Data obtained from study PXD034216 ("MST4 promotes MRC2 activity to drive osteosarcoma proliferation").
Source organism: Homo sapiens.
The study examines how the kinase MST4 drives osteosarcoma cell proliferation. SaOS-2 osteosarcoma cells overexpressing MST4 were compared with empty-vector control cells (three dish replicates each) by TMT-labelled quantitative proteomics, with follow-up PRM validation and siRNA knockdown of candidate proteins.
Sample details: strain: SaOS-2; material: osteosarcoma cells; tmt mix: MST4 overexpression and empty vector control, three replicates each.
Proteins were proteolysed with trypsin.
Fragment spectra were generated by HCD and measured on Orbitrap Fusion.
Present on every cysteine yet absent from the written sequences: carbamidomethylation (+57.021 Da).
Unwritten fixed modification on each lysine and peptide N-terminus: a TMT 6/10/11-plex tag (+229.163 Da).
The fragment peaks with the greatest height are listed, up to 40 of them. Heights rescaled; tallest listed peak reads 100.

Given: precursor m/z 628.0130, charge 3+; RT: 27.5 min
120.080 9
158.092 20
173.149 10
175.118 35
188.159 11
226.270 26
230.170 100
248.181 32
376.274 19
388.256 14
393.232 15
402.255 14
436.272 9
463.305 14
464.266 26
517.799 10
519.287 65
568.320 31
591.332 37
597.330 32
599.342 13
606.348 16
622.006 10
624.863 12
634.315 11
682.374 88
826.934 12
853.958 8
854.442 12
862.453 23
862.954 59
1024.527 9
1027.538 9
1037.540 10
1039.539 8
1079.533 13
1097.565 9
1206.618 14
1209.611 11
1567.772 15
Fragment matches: 158.092 -> y1-NH3+; 175.118 -> y1+; 230.170 -> whole tag; 402.255 -> b3++; 517.799 -> b6++; 519.287 -> y5+; 568.320 -> b7++; 622.006 -> precursor-H2O+++; 624.863 -> b8++; 634.315 -> y6+; 682.374 -> b9++; 1079.533 -> y11+
Potential peptides: {"SKESGSTLDLSGSR": "good"}
Modifications: only the fixed ones; Calculated mass: 1881.0209 Da; Precursor error: -2.0 ppm; Backbone bonds with an ion: 6 of 13; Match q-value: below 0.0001; Protein: MYND-type zinc finger-containing chromatin reader ZMYND8 (ZMYND8, Q9ULU4); Organism: Homo sapiens; Order not fixed by the main ion series: S1-E3, S4-S6, L10-S13